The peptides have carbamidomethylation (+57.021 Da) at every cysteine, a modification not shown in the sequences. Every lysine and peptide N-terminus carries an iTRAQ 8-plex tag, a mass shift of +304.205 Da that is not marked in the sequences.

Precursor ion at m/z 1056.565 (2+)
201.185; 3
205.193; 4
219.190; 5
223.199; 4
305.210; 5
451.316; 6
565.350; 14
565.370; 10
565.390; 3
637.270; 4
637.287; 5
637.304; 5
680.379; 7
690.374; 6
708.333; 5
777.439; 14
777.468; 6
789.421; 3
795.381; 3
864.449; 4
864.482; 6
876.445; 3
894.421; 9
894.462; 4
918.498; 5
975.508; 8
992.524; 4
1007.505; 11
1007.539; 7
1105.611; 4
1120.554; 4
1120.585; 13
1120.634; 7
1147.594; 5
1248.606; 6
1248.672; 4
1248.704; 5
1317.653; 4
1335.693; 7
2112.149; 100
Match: GCDASVLIQSPN[Deamidated]NK [secure]
Modified residues: deamidation on N12 | Molecular formula: C75[13C]14H150N24[15N]2O30S | Cleavages seen: 10 of 13 | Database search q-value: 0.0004 | Neutral mass: 2111.115 Da | Residues whose order the peaks leave open: G1-D3, S5-V6
Annotated peaks: 305.21 intact tag, 451.32 y1, 565.37 y2, 637.29 b3, 680.38 y3, 708.33 b4, 777.44 y4, 864.48 y5, 894.42 b6, 975.51 y6-NH3, 992.52 y6, 1007.51 b7, 1105.61 y7, 1120.59 b8, 1248.67 b9, 1317.65 b10-H2O, 1335.69 b10

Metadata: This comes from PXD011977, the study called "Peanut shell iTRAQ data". The sample is from Arachis hypogaea. Experimental condition: run type: fraction series; material: shell; extract: high-pH reversed-phase peptide fraction; itraq channels: mixed treatment conditions. Protease used: trypsin. Data were collected on TripleTOF 5600.